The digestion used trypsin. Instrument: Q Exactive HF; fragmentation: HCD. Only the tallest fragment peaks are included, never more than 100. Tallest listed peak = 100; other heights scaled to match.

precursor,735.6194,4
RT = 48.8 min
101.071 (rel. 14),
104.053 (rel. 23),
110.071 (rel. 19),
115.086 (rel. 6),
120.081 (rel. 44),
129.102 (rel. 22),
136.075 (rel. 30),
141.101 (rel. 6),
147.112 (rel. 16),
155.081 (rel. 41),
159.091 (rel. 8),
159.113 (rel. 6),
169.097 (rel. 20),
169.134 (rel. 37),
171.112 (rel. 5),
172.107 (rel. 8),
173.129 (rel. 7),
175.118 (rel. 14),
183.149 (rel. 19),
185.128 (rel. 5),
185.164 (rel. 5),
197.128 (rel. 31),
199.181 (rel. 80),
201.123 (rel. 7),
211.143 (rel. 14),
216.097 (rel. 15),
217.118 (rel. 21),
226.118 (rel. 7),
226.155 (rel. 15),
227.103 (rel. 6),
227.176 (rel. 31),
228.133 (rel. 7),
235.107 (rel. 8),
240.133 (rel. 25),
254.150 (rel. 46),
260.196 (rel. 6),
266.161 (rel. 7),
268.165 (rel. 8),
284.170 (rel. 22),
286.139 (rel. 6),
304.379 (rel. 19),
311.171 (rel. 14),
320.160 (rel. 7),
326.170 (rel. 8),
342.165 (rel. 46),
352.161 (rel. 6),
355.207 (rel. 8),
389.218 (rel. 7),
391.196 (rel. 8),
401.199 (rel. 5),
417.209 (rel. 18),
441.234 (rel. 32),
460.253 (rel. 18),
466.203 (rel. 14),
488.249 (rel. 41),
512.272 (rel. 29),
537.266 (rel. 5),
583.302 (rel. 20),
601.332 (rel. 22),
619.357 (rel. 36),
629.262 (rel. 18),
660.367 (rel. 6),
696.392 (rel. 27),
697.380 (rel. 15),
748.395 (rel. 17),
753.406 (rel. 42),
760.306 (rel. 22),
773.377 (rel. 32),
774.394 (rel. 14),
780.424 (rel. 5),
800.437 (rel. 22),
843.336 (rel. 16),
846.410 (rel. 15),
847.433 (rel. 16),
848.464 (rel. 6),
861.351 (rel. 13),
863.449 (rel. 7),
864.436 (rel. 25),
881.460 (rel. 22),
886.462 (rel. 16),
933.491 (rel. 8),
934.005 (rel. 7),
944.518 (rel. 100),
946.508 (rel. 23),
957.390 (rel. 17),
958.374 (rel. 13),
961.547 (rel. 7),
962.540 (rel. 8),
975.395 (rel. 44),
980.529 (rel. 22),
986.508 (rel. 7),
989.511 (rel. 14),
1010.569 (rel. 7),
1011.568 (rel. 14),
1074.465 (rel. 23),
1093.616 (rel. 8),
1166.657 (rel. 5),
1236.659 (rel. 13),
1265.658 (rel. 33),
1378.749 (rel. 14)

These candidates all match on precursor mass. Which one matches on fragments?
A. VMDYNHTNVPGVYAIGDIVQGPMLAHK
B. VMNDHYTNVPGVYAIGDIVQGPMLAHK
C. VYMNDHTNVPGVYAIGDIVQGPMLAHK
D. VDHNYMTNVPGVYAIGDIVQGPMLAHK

(D)

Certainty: confident, 99%
Identified fragments: y1 (147.112), y2 (284.170), y3 (355.207), y6 (696.392), y7 (753.406), y8 (881.460), y8(2+) (441.234), y9 (980.529), y10 (1093.616), y12 (1265.658), y13 (1378.749), y13(3+) (460.253), y18(2+) (933.491), b3 (352.161), b4 (466.203), b5 (629.262), b6 (760.306), b7 (861.351), b8 (975.395), b9 (1074.465), y1-H2O (129.102), y2-H2O (266.161), y8-NH3 (864.436), b7-H2O (843.336), b8-H2O (957.390), b8-NH3 (958.374), int VPG (254.150), int IGD (286.139), int NVP (311.171), int GVY (320.160), int GVYA (391.196), int PGVY (417.209), int PGVYA (488.249), int PGVYAI (601.332), Imm-Q (101.071), Imm-M (104.053), Imm-H (110.071), Imm-Y (136.075)